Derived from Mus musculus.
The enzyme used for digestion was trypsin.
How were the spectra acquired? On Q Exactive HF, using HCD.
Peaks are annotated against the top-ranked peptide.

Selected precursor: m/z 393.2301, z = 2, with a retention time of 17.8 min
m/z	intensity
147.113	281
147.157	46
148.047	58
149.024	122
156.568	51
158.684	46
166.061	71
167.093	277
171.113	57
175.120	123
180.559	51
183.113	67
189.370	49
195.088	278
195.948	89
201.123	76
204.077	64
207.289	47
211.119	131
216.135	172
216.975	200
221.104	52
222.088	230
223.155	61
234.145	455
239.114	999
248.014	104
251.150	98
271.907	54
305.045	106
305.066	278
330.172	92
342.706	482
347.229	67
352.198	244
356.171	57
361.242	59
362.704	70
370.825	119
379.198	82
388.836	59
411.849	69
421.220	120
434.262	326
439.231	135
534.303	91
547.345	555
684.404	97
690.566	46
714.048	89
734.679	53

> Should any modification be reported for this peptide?
The answer is no.

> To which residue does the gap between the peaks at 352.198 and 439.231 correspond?
The gap amounts to 87.033; the matching residue is serine (S) at residue mass 87.032.

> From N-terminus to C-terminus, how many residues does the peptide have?
A total of 7 residues.

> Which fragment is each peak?
* 239.114 = b2
* 547.345 = y5
* 342.706 = y6(2+)
* 234.145 = y2
* 434.262 = y4
* 147.113 = y1
* 352.198 = b3
* 216.135 = y2-H2O
* 439.231 = b4
* 211.119 = a2
* 421.220 = b4-H2O
* 251.150 = int(HI)
* 684.404 = y6
* 534.303 = b5-H2O
* 201.123 = int(IS)
* 183.113 = int(IS-H2O)
* 347.229 = y3
* 223.155 = int(HI-CO)
* 221.104 = b2-H2O

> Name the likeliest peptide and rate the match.
THISISK, high

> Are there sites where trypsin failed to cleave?
Missed cleavages: none.

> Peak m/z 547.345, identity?
What appears at m/z 547.345 is y5, namely the last 5 residues (ISISK), charge 1+.